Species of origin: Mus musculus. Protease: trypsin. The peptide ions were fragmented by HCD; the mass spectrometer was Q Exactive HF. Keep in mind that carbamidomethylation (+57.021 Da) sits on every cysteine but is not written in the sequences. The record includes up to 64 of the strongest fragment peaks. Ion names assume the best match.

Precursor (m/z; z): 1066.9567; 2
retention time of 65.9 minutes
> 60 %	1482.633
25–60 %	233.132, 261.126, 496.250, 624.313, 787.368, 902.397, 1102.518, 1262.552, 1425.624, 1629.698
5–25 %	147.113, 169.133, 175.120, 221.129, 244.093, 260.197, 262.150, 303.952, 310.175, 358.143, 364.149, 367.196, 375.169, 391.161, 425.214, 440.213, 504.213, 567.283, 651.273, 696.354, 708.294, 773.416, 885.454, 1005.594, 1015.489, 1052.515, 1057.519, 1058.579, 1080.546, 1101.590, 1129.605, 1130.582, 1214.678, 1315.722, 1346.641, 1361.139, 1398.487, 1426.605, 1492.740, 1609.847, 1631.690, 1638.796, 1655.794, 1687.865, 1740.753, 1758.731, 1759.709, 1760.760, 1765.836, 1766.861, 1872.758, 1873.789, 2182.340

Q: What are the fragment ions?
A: 175.12 [y1 +R] | 262.15 [y2 +S] | 425.21 [y3 +Y] | 496.25 [y4 +A] | 567.28 [y5 +A] | 624.31 [y6 +G] | 787.37 [y7 +Y] | 902.40 [y8 +D] | 1015.49 [y9 +L] | 1102.52 [y10 +S] | 1262.55 [y11 +C] | 1425.62 [y12 +Y] | 1482.63 [y13 +G] | 1629.70 [y14 +F] | 1758.73 [y15 +E] | 1872.76 [y16 +N] | 261.13 [b2 +M[+15.9949]I] | 375.17 [b3 +N] | 504.21 [b4 +E] | 651.27 [b5 +F] | 708.29 [b6 +G] | 1740.75 [y15-18] | 358.14 [b3-17] | 440.21 [b4-64] | 233.13 [a2] | 244.09 [NE internal] | 391.16 [NEF internal]

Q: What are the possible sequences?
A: M[+15.9949]INEFGYCSLDYGAAYSR
Probability: 99%
Other possibilities: n/a

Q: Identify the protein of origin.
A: Titin (Ttn, A2ASS6), residues 1759 to 1776.

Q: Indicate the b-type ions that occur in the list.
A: b2, b3, b4, b5 and b6.

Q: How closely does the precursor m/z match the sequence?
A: Theoretical m/z 1066.9562; mass error +0.4 ppm.

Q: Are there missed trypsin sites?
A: No site was missed.